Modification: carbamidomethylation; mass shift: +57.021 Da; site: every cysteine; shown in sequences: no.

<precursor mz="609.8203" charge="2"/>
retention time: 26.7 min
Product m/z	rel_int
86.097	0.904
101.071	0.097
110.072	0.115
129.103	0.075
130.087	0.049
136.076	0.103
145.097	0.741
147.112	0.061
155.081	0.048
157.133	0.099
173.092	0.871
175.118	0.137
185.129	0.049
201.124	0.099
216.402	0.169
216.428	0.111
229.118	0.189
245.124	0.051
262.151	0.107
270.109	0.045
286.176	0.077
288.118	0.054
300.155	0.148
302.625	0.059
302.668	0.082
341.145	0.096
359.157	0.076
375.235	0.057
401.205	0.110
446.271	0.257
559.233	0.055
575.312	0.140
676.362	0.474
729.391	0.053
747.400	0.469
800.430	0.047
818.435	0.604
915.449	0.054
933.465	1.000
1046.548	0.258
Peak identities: 175.118 -> y1; 262.151 -> y2; 375.235 -> y3; 446.271 -> y4; 575.312 -> y5; 676.362 -> y6; 747.400 -> y7; 818.435 -> y8; 933.465 -> y9; 1046.548 -> y10; 173.092 -> b2; 286.176 -> b3; 401.205 -> b4; 245.124 -> y2-NH3; 729.391 -> y7-H2O; 800.430 -> y8-H2O; 915.449 -> y9-H2O; 155.081 -> b2-H2O; 145.097 -> a2; 157.133 -> internal-AI-CO; 185.129 -> internal-AI; 201.124 -> internal-IS; 229.118 -> internal-ID; 300.155 -> internal-AID; 359.157 -> internal-DAAT; 86.097 -> imm. L/I
What it could be:
1. TAIDAATEAISR (prob. 0.99)
PTMs: none
Molecular formula: C50H87N15O20
Theoretical neutral mass: 1217.6252 Da
Mass error: +0.7 ppm
Explained intensity: 86%
Bond coverage: 10 of 11
Organism: Echinococcus multilocularis

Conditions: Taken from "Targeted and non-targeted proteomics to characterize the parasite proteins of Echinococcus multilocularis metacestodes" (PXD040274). This one is from Echinococcus multilocularis. Sample details: material: metacestode vesicle tissue; method: nanoLC C18, Q Exactive, data-dependent label-free. Cleavage enzyme: trypsin. Spectra were acquired by HCD fragmentation.